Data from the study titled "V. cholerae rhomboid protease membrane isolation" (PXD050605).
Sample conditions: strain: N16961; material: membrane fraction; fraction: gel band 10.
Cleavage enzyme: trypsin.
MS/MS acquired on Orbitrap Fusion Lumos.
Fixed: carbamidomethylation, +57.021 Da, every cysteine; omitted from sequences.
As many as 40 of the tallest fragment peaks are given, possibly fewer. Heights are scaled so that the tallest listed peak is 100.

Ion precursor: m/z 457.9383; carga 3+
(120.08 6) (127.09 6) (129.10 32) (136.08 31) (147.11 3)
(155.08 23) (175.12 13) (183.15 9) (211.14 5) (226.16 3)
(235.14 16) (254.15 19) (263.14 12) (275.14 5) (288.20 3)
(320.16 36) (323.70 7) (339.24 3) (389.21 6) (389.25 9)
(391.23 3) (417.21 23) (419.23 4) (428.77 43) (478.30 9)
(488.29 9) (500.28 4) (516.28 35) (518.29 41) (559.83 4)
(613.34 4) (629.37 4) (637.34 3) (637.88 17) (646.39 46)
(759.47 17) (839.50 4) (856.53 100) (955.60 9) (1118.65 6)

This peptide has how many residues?
12 amino acid residues.

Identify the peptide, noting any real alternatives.
PGVYVPLKETLR
Est. probability: 99%

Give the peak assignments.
{"175.12": "y1", "288.20": "y2", "389.25": "y3", "518.29": "y4", "646.39": "y5", "323.70": "y5 2+", "759.47": "y6", "856.53": "y7", "428.77": "y7 2+", "955.60": "y8", "478.30": "y8 2+", "1118.65": "y9", "559.83": "y9 2+", "637.88": "y11 2+", "155.08": "b2", "254.15": "b3", "417.21": "b4", "516.28": "b5", "613.34": "b6", "500.28": "y4-H2O", "629.37": "y5-NH3", "839.50": "y7-NH3", "127.09": "a2", "226.16": "a3", "488.29": "a5", "183.15": "internal PL-CO", "211.14": "internal PL", "235.14": "internal VY-CO", "263.14": "internal VY", "320.16": "internal GVY", "339.24": "internal PLK", "419.23": "internal GVYV", "136.08": "immonium Y"}

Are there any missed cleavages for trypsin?
After K8; 1 in total.